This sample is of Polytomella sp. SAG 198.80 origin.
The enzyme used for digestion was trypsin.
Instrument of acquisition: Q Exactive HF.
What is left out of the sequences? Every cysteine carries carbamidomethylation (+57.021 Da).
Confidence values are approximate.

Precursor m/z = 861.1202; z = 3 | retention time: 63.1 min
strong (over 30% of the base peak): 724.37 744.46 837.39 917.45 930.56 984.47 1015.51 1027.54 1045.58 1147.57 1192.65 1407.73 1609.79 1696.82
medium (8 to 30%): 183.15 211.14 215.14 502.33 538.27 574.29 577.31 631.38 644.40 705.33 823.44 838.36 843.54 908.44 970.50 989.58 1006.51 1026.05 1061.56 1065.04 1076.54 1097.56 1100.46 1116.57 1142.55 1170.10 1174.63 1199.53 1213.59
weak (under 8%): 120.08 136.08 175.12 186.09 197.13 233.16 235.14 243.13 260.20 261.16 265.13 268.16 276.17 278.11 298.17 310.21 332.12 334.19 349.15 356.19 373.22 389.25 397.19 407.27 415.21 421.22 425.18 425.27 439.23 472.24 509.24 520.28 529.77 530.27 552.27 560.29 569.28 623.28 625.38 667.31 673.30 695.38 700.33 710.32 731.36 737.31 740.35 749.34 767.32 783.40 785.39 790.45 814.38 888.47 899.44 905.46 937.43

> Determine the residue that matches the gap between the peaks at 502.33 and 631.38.
The difference is 129.05, which corresponds to glutamate (E), residue mass 129.04.

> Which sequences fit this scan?
LEPIVPVHSSDSGAFDSVLELLTR
Probability: 0.99

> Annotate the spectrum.
1696.82 -> y16; 744.46 -> y6; 1045.58 -> y9; 1015.51 -> y19++; 930.56 -> y8; 1192.65 -> y10; 1609.79 -> y15; 917.45 -> y17++; 1407.73 -> y13; 631.38 -> y5; 1170.10 -> y22++; 843.54 -> y7; 908.44 -> y17-H2O++; 1006.51 -> y19-H2O++; 1065.04 -> y20++; 502.33 -> y4; 211.14 -> int(PI); 215.14 -> a2; 183.15 -> int(PI-CO); 310.21 -> int(PIV); 243.13 -> b2; 120.08 -> Imm-F; 175.12 -> y1; 623.28 -> int(PVHSSD); 389.25 -> y3; 334.19 -> int(PVH); 421.22 -> int(PVHS); 695.38 -> y13-H2O++; 276.17 -> y2; 407.27 -> int(PIVP); 197.13 -> int(VP)